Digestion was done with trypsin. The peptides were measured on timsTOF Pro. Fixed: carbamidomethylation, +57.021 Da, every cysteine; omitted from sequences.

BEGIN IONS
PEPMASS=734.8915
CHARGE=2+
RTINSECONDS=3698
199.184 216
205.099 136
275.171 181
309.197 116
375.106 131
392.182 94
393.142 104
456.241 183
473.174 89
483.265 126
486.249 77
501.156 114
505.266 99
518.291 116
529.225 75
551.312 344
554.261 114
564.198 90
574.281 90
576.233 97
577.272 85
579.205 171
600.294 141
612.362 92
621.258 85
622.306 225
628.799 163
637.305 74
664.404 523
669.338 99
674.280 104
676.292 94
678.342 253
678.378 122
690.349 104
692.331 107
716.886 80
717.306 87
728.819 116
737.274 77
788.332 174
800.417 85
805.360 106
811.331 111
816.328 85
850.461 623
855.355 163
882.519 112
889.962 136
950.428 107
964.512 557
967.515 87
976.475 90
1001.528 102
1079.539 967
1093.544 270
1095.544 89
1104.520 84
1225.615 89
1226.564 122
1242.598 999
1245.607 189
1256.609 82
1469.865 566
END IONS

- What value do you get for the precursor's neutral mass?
  First m/z − 1.00728, then × 2: 1467.768 Da.

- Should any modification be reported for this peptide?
  Nope.

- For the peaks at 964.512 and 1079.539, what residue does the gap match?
  The observed gap, 115.027, agrees with the residue mass of aspartate (D), 115.027.

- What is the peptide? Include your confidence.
  ILYDNDAIYIGAK
Probability: 99%

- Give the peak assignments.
  275.171 = y3+ | 551.312 = y5+ | 664.404 = y6+ | 850.461 = y8+ | 964.512 = y9+ | 1079.539 = y10+ | 1242.598 = y11+ | 678.342 = y12++ | 505.266 = b4+ | 805.360 = b7+ | 669.338 = y12-H2O++ | 717.306 = b6-NH3+ | 788.332 = b7-NH3+ | 199.184 = a2+ | 392.182 = int. LYD | 393.142 = int. YDN

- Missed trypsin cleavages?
  Missed cleavages: none.

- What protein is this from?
  Carbohydrate family 9 binding domain-like (SAMN05444388_101140, A0A1M5FWE4), residues 73 to 85.